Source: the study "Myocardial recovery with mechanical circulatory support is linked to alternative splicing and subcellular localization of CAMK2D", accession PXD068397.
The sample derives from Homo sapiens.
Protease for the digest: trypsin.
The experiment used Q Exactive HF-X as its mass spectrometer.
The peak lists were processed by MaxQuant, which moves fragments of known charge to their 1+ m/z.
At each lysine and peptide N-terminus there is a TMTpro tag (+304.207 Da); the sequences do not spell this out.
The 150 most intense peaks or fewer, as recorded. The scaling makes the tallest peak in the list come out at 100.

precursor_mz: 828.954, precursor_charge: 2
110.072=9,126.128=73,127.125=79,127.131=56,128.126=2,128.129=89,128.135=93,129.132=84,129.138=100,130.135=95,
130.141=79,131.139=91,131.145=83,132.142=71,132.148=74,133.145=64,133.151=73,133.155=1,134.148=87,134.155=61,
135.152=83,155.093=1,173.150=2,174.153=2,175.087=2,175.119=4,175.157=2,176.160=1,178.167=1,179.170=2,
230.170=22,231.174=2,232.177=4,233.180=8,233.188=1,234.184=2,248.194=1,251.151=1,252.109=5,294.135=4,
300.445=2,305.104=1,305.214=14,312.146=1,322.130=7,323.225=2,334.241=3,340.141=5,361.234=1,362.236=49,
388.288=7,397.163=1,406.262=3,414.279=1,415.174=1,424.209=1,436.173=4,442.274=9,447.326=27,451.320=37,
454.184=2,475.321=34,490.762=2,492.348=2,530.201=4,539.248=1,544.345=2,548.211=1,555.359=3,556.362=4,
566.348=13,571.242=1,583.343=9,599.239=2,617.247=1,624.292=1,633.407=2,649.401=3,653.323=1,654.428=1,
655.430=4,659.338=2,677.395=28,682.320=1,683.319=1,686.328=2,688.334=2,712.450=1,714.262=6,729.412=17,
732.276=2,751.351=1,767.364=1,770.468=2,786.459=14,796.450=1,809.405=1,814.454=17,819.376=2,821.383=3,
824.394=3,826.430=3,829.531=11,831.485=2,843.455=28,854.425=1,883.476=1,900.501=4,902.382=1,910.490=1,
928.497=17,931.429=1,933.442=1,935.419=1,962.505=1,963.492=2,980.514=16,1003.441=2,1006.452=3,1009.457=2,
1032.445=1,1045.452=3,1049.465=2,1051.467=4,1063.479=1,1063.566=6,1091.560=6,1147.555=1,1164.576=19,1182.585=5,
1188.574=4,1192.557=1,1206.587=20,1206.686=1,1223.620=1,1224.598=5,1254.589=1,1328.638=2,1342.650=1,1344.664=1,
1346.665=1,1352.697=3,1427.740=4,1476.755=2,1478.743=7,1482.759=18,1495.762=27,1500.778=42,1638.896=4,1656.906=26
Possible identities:
#1 GIW(+15.99)HNYDK - good
Formula: C64[13C]14H115N15[15N]4O20; From protein: Creatine kinase S-type, mitochondrial (CKMT2, P17540); Taxon: Homo sapiens; Precursor neutral mass: 1655.893 Da; Order not fixed by the main ion series: none
Interpreted peaks:
  451.320 y1
  566.348 y2
  729.412 y3
  843.455 y4
  980.514 y5
  490.762 y5 2+
  1182.585 y6
  362.236 b1
  475.321 b2
  677.395 b3
  814.454 b4
  928.497 b5
  1091.560 b6
  1206.587 b7
  826.430 y4-NH3
  962.505 y5-H2O
  963.492 y5-NH3
  1164.576 y6-H2O
  796.450 b4-H2O
  910.490 b5-H2O
  1188.574 b7-H2O
  334.241 a1
  447.326 a2
  649.401 a3
  786.459 a4
  900.501 a5
  1063.566 a6
  1656.906 prec
  252.109 internal HN
  312.146 internal W(+15.99)H-CO
  340.141 internal W(+15.99)H
  415.174 internal HNY
  454.184 internal W(+15.99)HN
  530.201 internal HNYD
  617.247 internal W(+15.99)HNY
  110.072 immonium H
  305.214 cleaved tag
  126.128 reporter
  127.125 reporter
  127.131 reporter
  128.126 reporter
  128.129 reporter
  128.135 reporter
  129.132 reporter
  129.138 reporter
  130.135 reporter
  130.141 reporter
  131.139 reporter
  131.145 reporter
  132.142 reporter
  132.148 reporter
  133.145 reporter
  133.151 reporter
  133.155 reporter
  134.148 reporter
  134.155 reporter
  135.152 reporter